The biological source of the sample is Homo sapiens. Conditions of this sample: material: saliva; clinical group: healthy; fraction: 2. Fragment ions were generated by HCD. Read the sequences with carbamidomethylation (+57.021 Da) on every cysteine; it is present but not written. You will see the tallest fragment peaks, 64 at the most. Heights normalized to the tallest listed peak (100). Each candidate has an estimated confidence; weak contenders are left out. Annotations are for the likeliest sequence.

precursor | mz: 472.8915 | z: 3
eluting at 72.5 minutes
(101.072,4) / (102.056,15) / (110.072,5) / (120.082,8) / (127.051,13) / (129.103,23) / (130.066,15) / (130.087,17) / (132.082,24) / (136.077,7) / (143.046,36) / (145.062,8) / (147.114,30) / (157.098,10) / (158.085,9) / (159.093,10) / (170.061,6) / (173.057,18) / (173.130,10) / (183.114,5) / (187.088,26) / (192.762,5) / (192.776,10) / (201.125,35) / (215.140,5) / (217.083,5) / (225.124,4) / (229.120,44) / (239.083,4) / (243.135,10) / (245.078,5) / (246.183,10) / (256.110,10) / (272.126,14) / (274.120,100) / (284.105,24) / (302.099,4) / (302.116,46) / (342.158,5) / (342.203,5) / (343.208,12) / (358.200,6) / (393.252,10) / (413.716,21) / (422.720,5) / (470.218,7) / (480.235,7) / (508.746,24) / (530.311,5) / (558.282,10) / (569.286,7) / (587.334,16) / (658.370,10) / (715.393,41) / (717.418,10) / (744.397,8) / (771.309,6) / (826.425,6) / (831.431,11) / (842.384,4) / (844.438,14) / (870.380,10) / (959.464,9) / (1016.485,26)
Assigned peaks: y1 147.11; y2 246.18; y3 393.25; y4 530.31; y5 587.33; y6 658.37; y7 715.39; y7++ 358.20; y8 844.44; y8++ 422.72; y9 959.46; y9++ 480.24; y10 1016.49; y10++ 508.75; y11++ 558.28; b2 302.12; y1-H2O 129.10; y1-NH3 130.09; y8-H2O 826.43; y8-H2O++ 413.72; b2-H2O 284.11; a2 274.12; int(GD-CO) 145.06; int(VG) 157.10; int(GD) 173.06; int(DE-CO) 217.08; int(DE) 245.08; int(VGD) 272.13; int(GDE) 302.10; int(GHF) 342.16; imm(E) 102.06; imm(H) 110.07; imm(F) 120.08; imm(W) 159.09
Shortlist:
#1 DWVGDEGAGHFVK, very high
Modifications: none
Molecular formula: C64H89N17O20
Calculated monoisotopic mass: 1415.6470 Da
Error: +4.0 ppm
Matched intensity: 61%
Backbone bonds with an ion: 11 of 12
Species: Homo sapiens
Measured neutral mass: 1415.653 Da
Order not fixed by the main ion series: D1-W2